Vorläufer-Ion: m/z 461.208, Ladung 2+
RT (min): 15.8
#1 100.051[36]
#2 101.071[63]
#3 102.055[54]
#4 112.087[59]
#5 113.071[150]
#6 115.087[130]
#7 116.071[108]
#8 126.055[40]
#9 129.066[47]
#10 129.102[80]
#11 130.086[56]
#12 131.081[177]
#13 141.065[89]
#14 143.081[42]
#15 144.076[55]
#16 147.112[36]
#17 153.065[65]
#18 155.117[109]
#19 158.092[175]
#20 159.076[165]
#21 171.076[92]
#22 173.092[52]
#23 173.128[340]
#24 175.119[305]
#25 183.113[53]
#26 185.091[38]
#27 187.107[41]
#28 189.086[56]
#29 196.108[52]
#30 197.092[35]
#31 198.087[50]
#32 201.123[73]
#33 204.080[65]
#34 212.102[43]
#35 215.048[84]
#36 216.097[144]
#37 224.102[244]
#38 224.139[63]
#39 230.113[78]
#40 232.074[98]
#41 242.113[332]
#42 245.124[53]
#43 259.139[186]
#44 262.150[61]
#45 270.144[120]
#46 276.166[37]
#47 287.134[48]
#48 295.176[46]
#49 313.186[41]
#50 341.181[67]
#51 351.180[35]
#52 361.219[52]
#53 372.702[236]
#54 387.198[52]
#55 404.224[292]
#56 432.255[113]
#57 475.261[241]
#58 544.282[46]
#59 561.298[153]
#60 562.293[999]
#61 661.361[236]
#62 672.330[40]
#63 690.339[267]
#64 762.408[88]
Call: AC[Carbamidomethyl]EEAVSR (confidence 99%)
PTMs: carbamidomethylation on C2
Chemical formula: C35H60N12O15S
Theoretical neutral mass: 920.4022 Da
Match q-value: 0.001
Observed mass: 920.401 Da
Annotated peaks:
#1 100.051[36] "n/a"
#2 101.071[63] "n/a"
#3 102.055[54] "immonium E"
#4 112.087[59] "immonium R-NH3"
#5 113.071[150] "n/a"
#6 115.087[130] "n/a"
#7 116.071[108] "n/a"
#8 126.055[40] "n/a"
#9 129.066[47] "n/a"
#10 129.102[80] "n/a"
#11 130.086[56] "n/a"
#12 131.081[177] "n/a"
#13 141.065[89] "n/a"
#14 143.081[42] "n/a"
#15 144.076[55] "n/a"
#16 147.112[36] "n/a"
#17 153.065[65] "n/a"
#18 155.117[109] "n/a"
#19 158.092[175] "y(1)-NH3"
#20 159.076[165] "n/a"
#21 171.076[92] "n/a"
#22 173.092[52] "n/a"
#23 173.128[340] "n/a"
#24 175.119[305] "y(1)"
#25 183.113[53] "n/a"
#26 185.091[38] "n/a"
#27 187.107[41] "n/a"
#28 189.086[56] "n/a"
#29 196.108[52] "n/a"
#30 197.092[35] "n/a"
#31 198.087[50] "n/a"
#32 201.123[73] "n/a"
#33 204.080[65] "a(2)"
#34 212.102[43] "n/a"
#35 215.048[84] "n/a"
#36 216.097[144] "n/a"
#37 224.102[244] "n/a"
#38 224.139[63] "n/a"
#39 230.113[78] "n/a"
#40 232.074[98] "b(2)"
#41 242.113[332] "n/a"
#42 245.124[53] "y(2)-NH3"
#43 259.139[186] "n/a"
#44 262.150[61] "y(2)"
#45 270.144[120] "n/a"
#46 276.166[37] "n/a"
#47 287.134[48] "n/a"
#48 295.176[46] "n/a"
#49 313.186[41] "n/a"
#50 341.181[67] "n/a"
#51 351.180[35] "n/a"
#52 361.219[52] "y(3)"
#53 372.702[236] "n/a"
#54 387.198[52] "n/a"
#55 404.224[292] "n/a"
#56 432.255[113] "y(4)"
#57 475.261[241] "n/a"
#58 544.282[46] "n/a"
#59 561.298[153] "y(5)"
#60 562.293[999] "n/a"
#61 661.361[236] "n/a"
#62 672.330[40] "y(6)-H2O"
#63 690.339[267] "y(6)"
#64 762.408[88] "n/a"
Probably co-isolated: ASTVSAGATR [z=2] - 159.076 -> b(2); 276.166 -> y(2); 404.224 -> y(4); 475.261 -> y(5); 562.293 -> y(6); 661.361 -> y(7); 762.408 -> y(8)

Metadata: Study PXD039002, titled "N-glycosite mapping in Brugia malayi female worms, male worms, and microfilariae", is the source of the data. Organism of origin: Brugia malayi. Conditions of this sample: material: microfilariae; time: microfilariae; treatment: PNGase F deglycosylation in 18O water; extract: total tryptic peptides (no enrichment). Proteolysis was carried out with trypsin. Acquired on Q Exactive with HCD.